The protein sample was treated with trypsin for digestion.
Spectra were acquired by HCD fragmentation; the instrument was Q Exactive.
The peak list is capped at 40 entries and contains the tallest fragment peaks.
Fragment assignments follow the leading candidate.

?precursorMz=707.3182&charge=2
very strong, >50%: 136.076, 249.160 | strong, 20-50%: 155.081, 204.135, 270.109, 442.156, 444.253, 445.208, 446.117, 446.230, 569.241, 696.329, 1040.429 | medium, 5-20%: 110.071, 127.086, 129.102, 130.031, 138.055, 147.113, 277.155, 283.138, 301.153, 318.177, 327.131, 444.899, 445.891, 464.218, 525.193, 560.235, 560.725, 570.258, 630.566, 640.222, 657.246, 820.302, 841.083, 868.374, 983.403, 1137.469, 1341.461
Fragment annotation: 147.113 [y1], 204.135 [y2], 318.177 [y3], 696.329 [y6], 868.374 [y8], 983.403 [y9], 1040.429 [y10], 1137.469 [y11], 569.241 [y11++], 277.155 [b2], 129.102 [y1-H2O], 301.153 [y3-NH3], 464.218 [y4-NH3], 560.235 [y11-H2O++], 560.725 [y11-NH3++], 249.160 [a2], 127.086 [internal PG-CO], 155.081 [internal PG], 270.109 [internal PGD], 327.131 [internal PGDG], 442.156 [internal PGDGD], 136.076 [immonium Y]
Best candidate: IYPGDGDTNYNGK [confident, 99%]
Mass error: +0.7 ppm; Share of listed intensity explained: 68%